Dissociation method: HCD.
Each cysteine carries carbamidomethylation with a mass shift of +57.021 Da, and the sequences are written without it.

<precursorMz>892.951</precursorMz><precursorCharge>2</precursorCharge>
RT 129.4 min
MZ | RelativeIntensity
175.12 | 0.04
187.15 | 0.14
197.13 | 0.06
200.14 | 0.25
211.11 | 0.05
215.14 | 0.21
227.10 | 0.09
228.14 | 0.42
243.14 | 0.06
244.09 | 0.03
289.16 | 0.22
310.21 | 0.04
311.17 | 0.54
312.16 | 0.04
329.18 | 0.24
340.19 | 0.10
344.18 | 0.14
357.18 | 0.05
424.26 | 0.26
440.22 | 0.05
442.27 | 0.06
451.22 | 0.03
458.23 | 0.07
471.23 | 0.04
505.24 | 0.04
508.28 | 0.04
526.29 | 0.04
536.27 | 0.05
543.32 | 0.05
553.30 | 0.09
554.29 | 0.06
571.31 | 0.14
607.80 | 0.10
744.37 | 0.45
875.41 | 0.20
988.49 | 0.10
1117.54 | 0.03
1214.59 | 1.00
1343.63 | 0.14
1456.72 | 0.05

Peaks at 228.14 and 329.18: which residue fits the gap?
The difference is 101.04, which corresponds to threonine (T), residue mass 101.05.

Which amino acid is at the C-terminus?
Arginine [R].

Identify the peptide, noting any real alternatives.
NLTLEPEIMPAATDNR (near certain, 99%)

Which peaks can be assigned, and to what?
y1 at 175.12; int(LT-CO) at 187.15; int(LT-H2O) at 197.13; a2 at 200.14; b2-NH3 at 211.11; int(LT) at 215.14; int(EP) at 227.10; b2 at 228.14; int(LE) at 243.14; y2 at 289.16; b3-H2O at 311.17; b3-NH3 at 312.16; b3 at 329.18; int(LEP) at 340.19; int(TLE) at 344.18; b4-H2O at 424.26; b4 at 442.27; int(PEIM) at 471.23; y4 at 505.24; a5 at 543.32; b5-H2O at 553.30; b5-NH3 at 554.29; b5 at 571.31; y11^2 at 607.80; y7 at 744.37; y8 at 875.41; y9 at 988.49; y10 at 1117.54; y11 at 1214.59; y12 at 1343.63; y13 at 1456.72

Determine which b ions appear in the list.
b2, b3, b4 and b5.

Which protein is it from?
Aminoacylase-1 (ACY1, Q03154), residues 335 to 350.

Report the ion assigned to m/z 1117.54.
At m/z 1117.54 the ion is y10, which denotes the last 10 residues (EIMPAATDNR), charge 1+.